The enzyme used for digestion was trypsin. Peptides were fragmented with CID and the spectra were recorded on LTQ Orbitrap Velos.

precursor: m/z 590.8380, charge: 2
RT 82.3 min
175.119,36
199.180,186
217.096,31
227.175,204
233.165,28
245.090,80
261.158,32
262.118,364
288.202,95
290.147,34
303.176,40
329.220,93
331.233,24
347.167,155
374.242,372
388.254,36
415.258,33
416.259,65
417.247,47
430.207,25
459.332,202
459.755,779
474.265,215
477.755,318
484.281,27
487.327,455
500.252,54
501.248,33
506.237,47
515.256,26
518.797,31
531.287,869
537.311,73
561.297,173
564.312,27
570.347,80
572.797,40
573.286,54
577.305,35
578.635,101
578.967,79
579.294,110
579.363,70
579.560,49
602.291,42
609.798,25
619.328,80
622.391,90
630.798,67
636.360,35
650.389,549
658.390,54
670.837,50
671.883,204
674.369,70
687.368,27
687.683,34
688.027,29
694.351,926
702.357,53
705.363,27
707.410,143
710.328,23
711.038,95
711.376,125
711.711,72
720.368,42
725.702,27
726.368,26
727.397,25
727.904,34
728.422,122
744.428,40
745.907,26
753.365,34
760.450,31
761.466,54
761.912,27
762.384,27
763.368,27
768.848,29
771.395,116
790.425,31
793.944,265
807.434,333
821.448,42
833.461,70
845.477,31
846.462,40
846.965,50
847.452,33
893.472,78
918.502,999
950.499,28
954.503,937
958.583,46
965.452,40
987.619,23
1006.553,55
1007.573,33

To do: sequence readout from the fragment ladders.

Converting the precursor at m/z 590.8380 (2+) to neutral mass gives 1179.661 Da.

Stepping through the y ions from the C-terminus, beginning from water plus a proton (19.018):
y1 175.119: +156.101 = R
y2 288.202: +113.083 = L/I
y3 417.247: +129.045 = E
y4 474.265: +57.018 = G
y5 531.287: +57.022 = G
y6 694.351: +163.064 = Y
y7 807.434: +113.083 = L/I
y8 954.503: +147.069 = F
Subtracting the last y ion from MH+: 226.17 = a mass that would fit L/I + L/I

b series, read from the N-terminus, starting from a proton (1.007):
b2 227.175: +226.168 = a mass that would fit L/I + L/I
b3 374.242: +147.067 = F
b4 487.327: +113.085 = L/I
b5 650.389: +163.062 = Y
b6 707.410: +57.021 = G
b? 893.472: +186.062 = a gap that may be W, or A + D, or E + G (this step gives no order)
b? 1006.553: +113.081 = L/I
What remains between the final b ion and the whole peptide (MH+, less water)? 156.11 = R

Partial sequence: [226.168]FLYGGELR. Any L could be I.

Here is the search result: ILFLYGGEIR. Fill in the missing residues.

Gap 226.168 -> IL (226.168)
Calculated mass 1179.665 Da; observed 1179.661 Da.

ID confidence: 99%
Peak identities: [(175.119, "y1"), (199.180, "a2"), (227.175, "b2"), (233.165, "LF-CO internal"), (261.158, "LF internal"), (288.202, "y2"), (374.242, "b3"), (417.247, "y3"), (459.332, "a4"), (474.265, "y4"), (477.755, "y8++"), (487.327, "b4"), (531.287, "y5"), (622.391, "a5"), (650.389, "b5"), (694.351, "y6"), (707.410, "b6"), (807.434, "y7"), (893.472, "b8"), (954.503, "y8"), (1006.553, "b9")]